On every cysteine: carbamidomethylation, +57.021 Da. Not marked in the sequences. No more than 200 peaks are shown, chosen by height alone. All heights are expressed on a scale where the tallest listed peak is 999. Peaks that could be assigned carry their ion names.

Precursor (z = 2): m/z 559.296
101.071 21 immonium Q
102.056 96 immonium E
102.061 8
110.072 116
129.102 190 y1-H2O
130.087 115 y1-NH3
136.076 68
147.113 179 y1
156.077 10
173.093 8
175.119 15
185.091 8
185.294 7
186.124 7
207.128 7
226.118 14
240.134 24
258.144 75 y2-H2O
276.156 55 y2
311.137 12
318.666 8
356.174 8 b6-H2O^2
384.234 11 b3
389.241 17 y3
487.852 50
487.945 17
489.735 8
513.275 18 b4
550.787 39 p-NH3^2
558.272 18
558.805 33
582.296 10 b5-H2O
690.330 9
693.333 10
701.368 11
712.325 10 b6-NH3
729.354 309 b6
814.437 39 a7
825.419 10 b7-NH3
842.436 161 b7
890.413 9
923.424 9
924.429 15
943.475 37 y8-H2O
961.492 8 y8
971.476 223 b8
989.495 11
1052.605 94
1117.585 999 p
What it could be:
  RVQESELEK (99%)
Modifications: none
Formula: C46H80N14O18
Theoretical neutral mass: 1116.5775 Da
Share of listed intensity explained: 81%
Backbone bonds with an ion: 6 of 8
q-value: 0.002
Protein: Trichohyalin, putative (Tb11.01.3320, Q383D0)
Neutral mass: 1116.577 Da

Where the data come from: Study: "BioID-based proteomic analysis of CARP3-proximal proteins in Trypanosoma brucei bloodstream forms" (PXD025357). The specimen is from Trypanosoma brucei. Recorded for this sample: material: cells; time: bloodstream form. The sample was digested using trypsin. The experiment used Q Exactive as its mass spectrometer. The peak lists were processed by MaxQuant, which moves fragments of known charge to their 1+ m/z.